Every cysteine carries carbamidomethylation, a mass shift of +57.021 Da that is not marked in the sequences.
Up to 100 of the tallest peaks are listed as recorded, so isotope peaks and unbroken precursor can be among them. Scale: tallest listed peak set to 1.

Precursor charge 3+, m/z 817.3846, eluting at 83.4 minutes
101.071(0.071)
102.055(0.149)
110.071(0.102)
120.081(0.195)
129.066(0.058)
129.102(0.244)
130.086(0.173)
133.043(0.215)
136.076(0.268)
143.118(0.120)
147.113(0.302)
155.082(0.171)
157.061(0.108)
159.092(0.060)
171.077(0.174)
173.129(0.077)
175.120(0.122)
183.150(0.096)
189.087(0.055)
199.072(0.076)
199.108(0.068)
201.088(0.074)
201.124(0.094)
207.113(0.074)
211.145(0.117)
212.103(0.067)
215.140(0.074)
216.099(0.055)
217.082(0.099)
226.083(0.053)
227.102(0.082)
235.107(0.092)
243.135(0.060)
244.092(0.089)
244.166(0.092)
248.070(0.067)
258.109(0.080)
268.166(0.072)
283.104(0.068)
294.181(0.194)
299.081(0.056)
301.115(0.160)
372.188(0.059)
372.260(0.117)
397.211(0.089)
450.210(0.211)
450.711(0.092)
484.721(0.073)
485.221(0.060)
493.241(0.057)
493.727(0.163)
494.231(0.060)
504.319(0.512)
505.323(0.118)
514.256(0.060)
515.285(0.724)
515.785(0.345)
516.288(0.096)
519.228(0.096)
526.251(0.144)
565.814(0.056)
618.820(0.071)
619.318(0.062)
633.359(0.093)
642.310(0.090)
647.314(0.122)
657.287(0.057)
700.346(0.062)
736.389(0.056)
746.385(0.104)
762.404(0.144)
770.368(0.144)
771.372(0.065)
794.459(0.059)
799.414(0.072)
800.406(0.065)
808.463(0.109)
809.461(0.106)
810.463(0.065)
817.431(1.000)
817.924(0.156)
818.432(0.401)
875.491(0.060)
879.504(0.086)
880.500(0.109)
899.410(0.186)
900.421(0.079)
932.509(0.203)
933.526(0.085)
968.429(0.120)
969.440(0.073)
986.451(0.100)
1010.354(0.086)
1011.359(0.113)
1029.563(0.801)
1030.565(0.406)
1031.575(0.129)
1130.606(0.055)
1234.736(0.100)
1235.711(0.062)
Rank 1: LPSTDQQESCSSTPGLEEPLFK (prob. 98%)
Molecular formula: C104H164N26O40S; Mass error: +0.0 ppm; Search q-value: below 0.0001; Observed mass: 2449.132 Da
Fragment ions: {"1029.563": "y9", "515.285": "y9++", "504.319": "y4", "1030.565": "y9 M+1", "515.785": "y9++ M+1", "147.113": "y1", "129.102": "y1-H2O", "133.043": "immonium C(cam)", "932.509": "y8", "120.081": "immonium F", "294.181": "y2", "899.410": "b8", "130.086": "y1-NH3", "102.055": "immonium E", "526.251": "int PGLEE", "762.404": "y6", "770.368": "b7", "1031.575": "y9 M+2", "968.429": "b9-H2O", "505.323": "y4 M+1", "211.145": "b2", "986.451": "b9", "516.288": "y9++ M+2", "183.150": "a2", "633.359": "y5", "642.310": "b6", "397.211": "int PGLE", "900.421": "b8 M+1", "969.440": "b9-H2O M+1", "268.166": "int PGL", "101.071": "immonium Q", "771.372": "b7 M+1", "875.491": "y7", "514.256": "b5", "657.287": "int PSTDQQ", "565.814": "y10++", "1130.606": "y10"}

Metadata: Species in the dataset: Homo sapiens and Mus musculus. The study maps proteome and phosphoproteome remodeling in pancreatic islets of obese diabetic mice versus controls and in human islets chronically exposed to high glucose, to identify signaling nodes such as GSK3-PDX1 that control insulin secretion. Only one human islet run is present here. The protease used was trypsin. Recorded with HCD fragmentation (instrument: Q Exactive).